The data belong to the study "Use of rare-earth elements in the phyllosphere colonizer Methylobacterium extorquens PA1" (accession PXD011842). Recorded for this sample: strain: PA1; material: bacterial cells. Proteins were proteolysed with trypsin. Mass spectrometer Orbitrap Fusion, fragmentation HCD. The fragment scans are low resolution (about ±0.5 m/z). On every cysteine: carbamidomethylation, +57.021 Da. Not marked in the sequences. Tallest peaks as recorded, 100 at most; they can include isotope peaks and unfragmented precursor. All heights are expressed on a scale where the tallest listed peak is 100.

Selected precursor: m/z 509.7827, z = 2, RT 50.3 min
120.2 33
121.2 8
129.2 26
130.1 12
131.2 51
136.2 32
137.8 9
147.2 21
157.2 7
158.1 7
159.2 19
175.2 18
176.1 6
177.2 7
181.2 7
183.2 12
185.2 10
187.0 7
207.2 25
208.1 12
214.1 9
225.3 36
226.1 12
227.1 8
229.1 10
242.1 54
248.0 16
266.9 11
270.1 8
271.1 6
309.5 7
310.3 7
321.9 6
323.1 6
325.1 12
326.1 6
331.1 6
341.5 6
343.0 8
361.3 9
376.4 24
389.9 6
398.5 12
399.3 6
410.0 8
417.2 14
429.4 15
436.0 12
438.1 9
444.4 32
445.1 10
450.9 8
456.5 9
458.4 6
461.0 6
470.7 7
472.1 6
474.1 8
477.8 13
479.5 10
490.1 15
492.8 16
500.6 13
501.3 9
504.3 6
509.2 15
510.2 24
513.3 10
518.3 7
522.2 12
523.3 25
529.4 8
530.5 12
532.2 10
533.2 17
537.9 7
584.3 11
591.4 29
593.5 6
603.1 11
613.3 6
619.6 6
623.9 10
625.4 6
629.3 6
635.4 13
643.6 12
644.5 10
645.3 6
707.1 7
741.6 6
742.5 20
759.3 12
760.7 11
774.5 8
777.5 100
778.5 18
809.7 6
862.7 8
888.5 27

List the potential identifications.
LQWTEITK - near certain

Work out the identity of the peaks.
147.2 is y1 +K, 248.0 is y2 +T, 361.3 is y3 +I, 490.1 is y4 +E, 591.4 is y5 +T, 777.5 is y6 +W, 242.1 is b2 +LQ, 529.4 is b4 +WT, 129.2 is y1-H2O, 444.4 is y7-H2O 2+, 225.3 is b2-NH3, 214.1 is a2, 159.2 is imm(W), 778.5 is y6 13C

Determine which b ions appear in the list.
b2 and b4.

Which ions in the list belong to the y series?
y1, y2, y3, y4, y5 and y6.